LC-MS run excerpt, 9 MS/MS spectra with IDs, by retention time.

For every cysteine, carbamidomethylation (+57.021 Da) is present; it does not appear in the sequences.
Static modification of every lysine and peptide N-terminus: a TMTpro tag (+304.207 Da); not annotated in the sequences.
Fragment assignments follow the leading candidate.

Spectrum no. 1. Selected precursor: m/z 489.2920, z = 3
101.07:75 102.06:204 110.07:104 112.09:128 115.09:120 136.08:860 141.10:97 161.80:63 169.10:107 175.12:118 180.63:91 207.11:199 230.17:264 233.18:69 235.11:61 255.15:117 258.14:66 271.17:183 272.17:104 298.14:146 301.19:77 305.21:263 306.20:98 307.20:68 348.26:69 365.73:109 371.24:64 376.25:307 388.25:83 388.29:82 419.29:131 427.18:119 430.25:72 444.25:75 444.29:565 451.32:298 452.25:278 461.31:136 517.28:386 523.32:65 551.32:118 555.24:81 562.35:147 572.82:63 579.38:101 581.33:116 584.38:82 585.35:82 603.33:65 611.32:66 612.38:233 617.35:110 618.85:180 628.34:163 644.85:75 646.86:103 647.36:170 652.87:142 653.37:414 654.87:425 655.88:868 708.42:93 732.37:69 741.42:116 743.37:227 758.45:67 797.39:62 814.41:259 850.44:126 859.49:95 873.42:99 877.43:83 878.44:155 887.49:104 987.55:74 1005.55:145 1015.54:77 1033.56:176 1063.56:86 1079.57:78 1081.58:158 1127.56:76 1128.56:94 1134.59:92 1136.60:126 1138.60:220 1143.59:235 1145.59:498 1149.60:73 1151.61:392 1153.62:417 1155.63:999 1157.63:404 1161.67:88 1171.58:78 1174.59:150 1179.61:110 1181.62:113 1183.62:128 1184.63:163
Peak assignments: 451.32 y(1); 305.21 tag ion; 612.38 b(3)-17; 102.06 immonium E; 271.17 b(2)-17(2+); 562.35 y(2)-17; 1005.55 y(6); 461.31 b(1); 112.09 immonium R-17; 741.42 b(4)-17; 887.49 b(5); 579.38 y(2); 306.20 b(3)-18(2+); 859.49 a(5); 708.42 y(3); 1015.54 b(6); 444.25 b(5)(2+); 101.07 immonium Q; 987.55 y(6)-18; 758.45 b(4)
Best candidate: RPAEEQK (prob. 0.90)

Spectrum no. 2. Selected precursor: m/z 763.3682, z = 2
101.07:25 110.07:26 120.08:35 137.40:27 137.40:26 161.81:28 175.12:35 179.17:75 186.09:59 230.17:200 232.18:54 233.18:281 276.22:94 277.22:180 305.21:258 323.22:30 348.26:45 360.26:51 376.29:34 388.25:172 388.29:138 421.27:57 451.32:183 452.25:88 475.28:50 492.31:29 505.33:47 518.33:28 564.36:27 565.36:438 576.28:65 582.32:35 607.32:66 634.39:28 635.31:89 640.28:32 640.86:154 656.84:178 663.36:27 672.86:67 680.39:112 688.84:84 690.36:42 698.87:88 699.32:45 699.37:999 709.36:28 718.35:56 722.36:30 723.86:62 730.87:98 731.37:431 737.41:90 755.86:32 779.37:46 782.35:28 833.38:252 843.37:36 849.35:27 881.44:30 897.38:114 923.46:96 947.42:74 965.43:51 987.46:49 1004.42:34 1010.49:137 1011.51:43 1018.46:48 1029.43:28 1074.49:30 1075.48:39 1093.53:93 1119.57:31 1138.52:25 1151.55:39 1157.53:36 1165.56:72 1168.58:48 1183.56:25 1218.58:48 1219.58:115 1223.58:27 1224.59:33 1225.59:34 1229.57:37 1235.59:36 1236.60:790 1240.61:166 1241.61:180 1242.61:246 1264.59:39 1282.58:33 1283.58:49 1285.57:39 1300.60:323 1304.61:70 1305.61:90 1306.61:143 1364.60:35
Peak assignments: 565.36 y(2); 731.37 prec-64(2+); 305.21 tag ion; 451.32 y(1); 1010.49 y(6)-64; 897.38 b(5)-64; 680.39 y(3); 923.46 y(5)-64; 635.31 b(3)-64; 452.25 b(1); 475.28 b(2)-64; 987.46 y(5); 699.32 b(3); 1074.49 y(6); 782.35 b(4)-64; 663.36 y(3)-17
Best candidate: M(ox)SCM(ox)DNK (prob. 0.90)

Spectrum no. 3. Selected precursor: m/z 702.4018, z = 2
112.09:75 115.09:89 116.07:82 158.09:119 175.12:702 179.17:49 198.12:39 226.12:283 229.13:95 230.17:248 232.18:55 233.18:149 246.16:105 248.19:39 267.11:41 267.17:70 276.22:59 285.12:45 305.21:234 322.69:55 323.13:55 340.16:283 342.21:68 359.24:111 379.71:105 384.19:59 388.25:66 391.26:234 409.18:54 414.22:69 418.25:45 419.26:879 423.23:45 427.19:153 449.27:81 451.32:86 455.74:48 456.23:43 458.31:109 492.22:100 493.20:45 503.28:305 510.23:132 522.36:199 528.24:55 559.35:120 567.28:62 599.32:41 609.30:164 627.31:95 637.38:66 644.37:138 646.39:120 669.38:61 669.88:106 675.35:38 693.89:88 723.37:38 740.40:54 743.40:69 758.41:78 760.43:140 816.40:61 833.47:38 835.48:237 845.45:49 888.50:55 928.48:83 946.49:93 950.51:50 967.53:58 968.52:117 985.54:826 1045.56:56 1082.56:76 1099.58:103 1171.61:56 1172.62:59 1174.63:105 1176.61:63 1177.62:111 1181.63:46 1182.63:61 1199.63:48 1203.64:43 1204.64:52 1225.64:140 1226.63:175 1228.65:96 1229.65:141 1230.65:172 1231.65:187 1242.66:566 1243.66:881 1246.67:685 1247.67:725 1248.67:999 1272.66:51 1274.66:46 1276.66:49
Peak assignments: 419.26 b(1); 985.54 y(9); 175.12 y(1); 340.16 int(PQN); 391.26 a(1); 305.21 tag ion; 427.19 int(PQNS); 760.43 y(7); 644.37 b(3); 646.39 y(6); 559.35 y(5); 158.09 y(1)-17; 968.52 y(9)-17; 359.24 y(3); 458.31 y(4); 246.16 y(2); 627.31 int(PQNSTV); 229.13 y(2)-17; 946.49 b(6); 693.89 prec-17(2+); 928.48 b(6)-18; 758.41 b(4); 112.09 immonium R-17; 743.40 y(7)-17; 342.21 y(3)-17; 967.53 y(9)-18; 1045.56 b(7); 528.24 int(PQNST); 740.40 b(4)-18; 845.45 b(5)
Best candidate: NPQNSTVLAR (prob. 0.99)

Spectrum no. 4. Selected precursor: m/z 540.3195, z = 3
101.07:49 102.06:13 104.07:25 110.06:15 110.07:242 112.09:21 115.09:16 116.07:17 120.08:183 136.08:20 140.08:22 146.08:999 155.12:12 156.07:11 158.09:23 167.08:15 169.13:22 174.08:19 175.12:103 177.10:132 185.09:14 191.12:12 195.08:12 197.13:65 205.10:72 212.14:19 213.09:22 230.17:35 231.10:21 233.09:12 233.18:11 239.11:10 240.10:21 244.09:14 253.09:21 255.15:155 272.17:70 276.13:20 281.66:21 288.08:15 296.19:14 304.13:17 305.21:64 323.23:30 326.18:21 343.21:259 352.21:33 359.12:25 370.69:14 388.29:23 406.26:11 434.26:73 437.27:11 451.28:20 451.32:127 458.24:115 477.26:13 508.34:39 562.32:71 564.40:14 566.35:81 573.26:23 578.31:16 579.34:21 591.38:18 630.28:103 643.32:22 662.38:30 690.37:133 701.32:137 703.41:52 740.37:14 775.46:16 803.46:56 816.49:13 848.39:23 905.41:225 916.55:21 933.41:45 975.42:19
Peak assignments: 110.07 immonium H; 690.37 b(3); 451.32 y(1); 566.35 y(2); 434.26 b(1); 562.32 b(2); 305.21 tag ion; 803.46 b(4); 703.41 y(3); 101.07 immonium Q; 352.21 y(3)(2+); 662.38 a(3); 916.55 b(5); 775.46 a(4); 816.49 y(4); 102.06 immonium E; 406.26 a(1)
Best candidate: EQQLLHDK (prob. 0.99)

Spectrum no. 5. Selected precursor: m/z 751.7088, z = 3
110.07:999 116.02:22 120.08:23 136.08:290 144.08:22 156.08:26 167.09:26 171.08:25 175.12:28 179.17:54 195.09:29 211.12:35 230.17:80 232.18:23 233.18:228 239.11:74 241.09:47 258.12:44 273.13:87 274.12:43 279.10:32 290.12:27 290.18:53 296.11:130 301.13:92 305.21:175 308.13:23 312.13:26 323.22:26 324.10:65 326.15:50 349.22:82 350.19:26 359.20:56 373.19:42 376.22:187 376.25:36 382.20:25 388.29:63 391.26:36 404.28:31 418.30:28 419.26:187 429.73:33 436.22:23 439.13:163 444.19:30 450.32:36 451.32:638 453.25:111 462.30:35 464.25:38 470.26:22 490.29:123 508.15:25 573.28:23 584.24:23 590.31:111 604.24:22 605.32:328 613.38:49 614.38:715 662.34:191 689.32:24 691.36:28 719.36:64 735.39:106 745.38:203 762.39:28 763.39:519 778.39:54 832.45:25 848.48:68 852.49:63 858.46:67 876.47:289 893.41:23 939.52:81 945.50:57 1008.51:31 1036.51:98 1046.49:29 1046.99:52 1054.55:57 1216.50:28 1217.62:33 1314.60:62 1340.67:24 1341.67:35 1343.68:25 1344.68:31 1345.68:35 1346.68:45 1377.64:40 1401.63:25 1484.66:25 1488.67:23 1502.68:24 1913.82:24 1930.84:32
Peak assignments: 110.07 immonium H; 614.38 y(2); 451.32 y(1); 763.39 b(5); 605.32 b(3); 136.08 immonium Y; 876.47 b(6); 745.38 b(5)-18; 662.34 b(4); 419.26 b(1); 376.22 y(3)(2+); 305.21 tag ion; 439.13 int(CYD); 296.11 int(CY-28); 490.29 b(2); 735.39 a(5); 1036.51 b(7); 301.13 int(HY); 273.13 int(HY-28); 939.52 y(5); 239.11 int(TH); 848.48 a(6); 858.46 b(6)-18; 324.10 int(CY); 852.49 y(4); 1314.60 b(9); 1054.55 y(6); 326.15 int(STH); 274.12 int(IC); 1377.64 y(8); 391.26 a(1); 462.30 a(2); 211.12 int(TH-28); 279.10 int(YD); 1008.51 a(7); 1484.66 b(11)-18; 1401.63 b(10); 689.32 y(8)(2+); 1502.68 b(11); 308.13 int(STH-18); 470.26 y(5)(2+)
Best candidate: NADGTICYDSTHYK (prob. 0.99)

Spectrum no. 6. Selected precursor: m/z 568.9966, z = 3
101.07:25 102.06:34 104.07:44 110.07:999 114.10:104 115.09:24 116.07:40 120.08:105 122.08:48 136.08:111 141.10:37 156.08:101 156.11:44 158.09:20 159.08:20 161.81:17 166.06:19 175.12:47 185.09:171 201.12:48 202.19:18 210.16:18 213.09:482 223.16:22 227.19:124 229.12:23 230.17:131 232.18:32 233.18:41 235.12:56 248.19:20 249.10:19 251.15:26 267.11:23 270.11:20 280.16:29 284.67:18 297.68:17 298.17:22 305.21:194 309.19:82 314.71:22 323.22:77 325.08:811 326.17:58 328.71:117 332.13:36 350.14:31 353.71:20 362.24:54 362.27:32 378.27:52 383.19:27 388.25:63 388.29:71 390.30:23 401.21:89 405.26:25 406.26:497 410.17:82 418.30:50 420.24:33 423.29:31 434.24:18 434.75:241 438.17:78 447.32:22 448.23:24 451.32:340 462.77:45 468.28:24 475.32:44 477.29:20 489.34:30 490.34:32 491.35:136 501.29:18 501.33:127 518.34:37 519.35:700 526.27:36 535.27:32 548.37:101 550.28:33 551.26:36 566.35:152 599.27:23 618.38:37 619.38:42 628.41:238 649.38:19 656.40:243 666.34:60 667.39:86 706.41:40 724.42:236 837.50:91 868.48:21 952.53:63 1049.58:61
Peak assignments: 110.07 immonium H; 519.35 b(2); 406.26 b(1); 213.09 int(PD); 451.32 y(1); 656.40 b(3); 434.75 b(5)(2+); 628.41 a(3); 724.42 y(4); 305.21 tag ion; 185.09 int(PD-28); 566.35 y(2); 491.35 a(2); 501.33 b(2)-18; 328.71 b(3)(2+); 837.50 y(5); 667.39 y(3); 952.53 y(6); 1049.58 y(7); 326.17 int(PDL); 235.12 int(HP); 378.27 a(1); 201.12 int(DL-28); 706.41 y(4)-18; 350.14 int(HPD); 383.19 int(PDLG); 251.15 int(LH); 599.27 int(PDLGTD); 229.12 int(DL); 223.16 int(LH-28); 868.48 b(5); 159.08 int(GT); 353.71 y(4)-18(2+); 649.38 y(3)-18
Best candidate: TLHPDLGTDK (prob. 0.99)

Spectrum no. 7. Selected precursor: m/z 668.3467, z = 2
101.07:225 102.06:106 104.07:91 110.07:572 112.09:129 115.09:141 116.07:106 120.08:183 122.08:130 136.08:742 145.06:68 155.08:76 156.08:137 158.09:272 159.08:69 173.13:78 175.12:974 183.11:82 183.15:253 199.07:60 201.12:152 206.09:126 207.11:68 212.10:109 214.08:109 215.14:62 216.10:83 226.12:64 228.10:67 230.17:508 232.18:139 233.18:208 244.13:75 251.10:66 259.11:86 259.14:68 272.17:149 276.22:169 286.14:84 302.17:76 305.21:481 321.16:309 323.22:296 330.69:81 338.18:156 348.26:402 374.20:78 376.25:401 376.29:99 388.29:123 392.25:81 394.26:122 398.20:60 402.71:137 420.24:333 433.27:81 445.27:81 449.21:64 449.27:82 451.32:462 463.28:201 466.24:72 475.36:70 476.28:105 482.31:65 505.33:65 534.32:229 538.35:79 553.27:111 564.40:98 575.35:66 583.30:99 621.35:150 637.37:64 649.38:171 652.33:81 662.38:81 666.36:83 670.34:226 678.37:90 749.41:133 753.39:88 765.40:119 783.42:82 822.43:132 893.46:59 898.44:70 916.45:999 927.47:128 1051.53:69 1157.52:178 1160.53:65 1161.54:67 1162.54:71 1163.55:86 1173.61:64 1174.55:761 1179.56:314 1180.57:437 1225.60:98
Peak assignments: 916.45 y(8); 175.12 y(1); 136.08 immonium Y; 305.21 tag ion; 420.24 b(1); 321.16 y(2)-17; 158.09 y(1)-17; 670.34 b(3); 338.18 y(2); 112.09 immonium R-17; 927.47 b(6); 765.40 b(4)-18; 553.27 y(5); 583.30 b(2); 753.39 y(7); 666.36 y(6); 216.10 int(SGA); 783.42 b(4); 652.33 b(3)-18; 392.25 a(1); 466.24 y(4); 898.44 y(8)-18; 449.21 y(4)-17
Best candidate: DYSLSGAYR (prob. 0.99)

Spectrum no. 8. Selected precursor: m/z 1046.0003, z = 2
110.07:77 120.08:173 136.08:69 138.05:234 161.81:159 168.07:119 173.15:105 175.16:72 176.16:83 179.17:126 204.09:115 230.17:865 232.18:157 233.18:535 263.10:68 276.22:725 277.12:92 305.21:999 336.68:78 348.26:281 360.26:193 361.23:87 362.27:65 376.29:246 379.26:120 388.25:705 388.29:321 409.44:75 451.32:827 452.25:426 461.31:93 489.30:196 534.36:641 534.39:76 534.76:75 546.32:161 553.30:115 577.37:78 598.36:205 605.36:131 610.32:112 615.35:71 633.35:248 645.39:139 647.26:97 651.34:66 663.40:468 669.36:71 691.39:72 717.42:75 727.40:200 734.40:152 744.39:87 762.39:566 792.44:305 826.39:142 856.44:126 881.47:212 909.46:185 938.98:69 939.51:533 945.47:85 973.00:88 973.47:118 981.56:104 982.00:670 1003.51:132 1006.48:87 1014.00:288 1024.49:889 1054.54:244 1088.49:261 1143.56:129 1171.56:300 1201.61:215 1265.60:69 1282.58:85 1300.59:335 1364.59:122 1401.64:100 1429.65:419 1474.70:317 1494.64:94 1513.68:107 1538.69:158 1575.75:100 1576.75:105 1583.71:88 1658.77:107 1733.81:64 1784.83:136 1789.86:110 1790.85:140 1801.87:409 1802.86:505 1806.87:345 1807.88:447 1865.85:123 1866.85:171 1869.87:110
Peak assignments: 305.21 tag ion; 1024.49 b(7)-64; 451.32 y(1); 534.36 y(2)-64; 762.39 b(5)-64; 939.51 y(5)-64; 663.40 y(3)-64; 452.25 b(1); 1429.65 b(10)-64; 1300.59 b(9)-64; 1474.70 y(10)-64; 792.44 y(4)-64; 1171.56 b(8)-64; 1014.00 prec-64(2+); 1088.49 b(7); 633.35 b(4)-64; 1054.54 y(6)-64; 1201.61 y(7)-64; 598.36 y(2); 727.40 y(3); 489.30 b(2)-64; 909.46 b(6)-64; 120.08 immonium F; 546.32 b(3)-64; 1538.69 y(10); 826.39 b(5); 1003.51 y(5); 856.44 y(4); 1364.59 b(9); 973.47 b(6); 553.30 b(2); 610.32 b(3); 1576.75 y(11)-64 isotope; 1575.75 y(11)-64; 945.47 a(6); 1265.60 y(7)
Best candidate: M(ox)TGSEFDFEEM(ox)K (prob. 0.90)

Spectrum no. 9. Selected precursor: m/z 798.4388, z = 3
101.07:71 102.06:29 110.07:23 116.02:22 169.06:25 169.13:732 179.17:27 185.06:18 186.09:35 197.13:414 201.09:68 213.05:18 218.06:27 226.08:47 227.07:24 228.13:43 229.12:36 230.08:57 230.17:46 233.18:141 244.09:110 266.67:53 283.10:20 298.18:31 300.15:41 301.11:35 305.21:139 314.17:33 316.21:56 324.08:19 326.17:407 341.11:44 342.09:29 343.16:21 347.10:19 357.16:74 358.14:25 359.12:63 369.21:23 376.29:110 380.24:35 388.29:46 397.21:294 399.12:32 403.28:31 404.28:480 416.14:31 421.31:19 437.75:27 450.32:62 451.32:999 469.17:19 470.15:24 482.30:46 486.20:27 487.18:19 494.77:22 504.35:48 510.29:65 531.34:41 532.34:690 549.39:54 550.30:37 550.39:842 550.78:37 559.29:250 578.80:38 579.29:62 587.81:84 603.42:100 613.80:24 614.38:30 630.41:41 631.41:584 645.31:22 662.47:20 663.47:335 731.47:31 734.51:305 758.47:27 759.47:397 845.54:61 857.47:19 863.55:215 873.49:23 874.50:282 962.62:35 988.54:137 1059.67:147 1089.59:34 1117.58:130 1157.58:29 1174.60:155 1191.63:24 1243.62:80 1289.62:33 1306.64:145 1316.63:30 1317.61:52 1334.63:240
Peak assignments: 451.32 y(1); 550.39 y(2); 169.13 int(PV-28); 532.34 b(2); 631.41 b(3); 404.28 b(1); 197.13 int(PV); 326.17 int(PVE); 759.47 b(4); 663.47 y(3); 734.51 y(4); 397.21 int(PVEA); 874.50 b(5); 1334.63 b(9); 863.55 y(5); 1174.60 b(8); 1059.67 y(7); 1306.64 a(9); 305.21 tag ion; 988.54 b(6); 1117.58 b(7); 244.09 int(QD); 376.29 a(1); 603.42 a(3); 357.16 int(CPV); 101.07 immonium Q; 201.09 int(EA); 510.29 int(PVEAL); 359.12 int(DNE); 845.54 y(5)-18; 230.08 int(DN); 1317.61 b(9)-17; 504.35 a(2); 341.11 int(DNE-18); 228.13 int(QV); 300.15 int(VEA); 229.12 int(VE); 301.11 int(NEG); 962.62 y(6); 1089.59 a(7); 314.17 int(EAL); 731.47 a(4); 416.14 int(DNEG); 614.38 b(3)-17; 1316.63 b(9)-18; 1157.58 b(8)-17; 102.06 immonium E; 218.06 int(GC); 486.20 int(CPVE); 358.14 int(QDN); 343.16 int(VQD); 283.10 int(NEG-18); 347.10 int(EGC); 487.18 int(QDNE); 857.47 b(5)-17
Best candidate: VQVQDNEGCPVEALVK (prob. 0.99)

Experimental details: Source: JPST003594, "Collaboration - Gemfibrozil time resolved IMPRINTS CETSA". Derived from Homo sapiens. PC3 cells treated with gemfibrozil or DMSO, heat-challenged at several temperatures, soluble proteins digested, TMT16 labelled and pooled per temperature, fractionated offline, analysed on a Q Exactive. Sample details: strain: PC3; fraction: 7. Protease: trypsin. Instrument and fragmentation method: Q Exactive, HCD.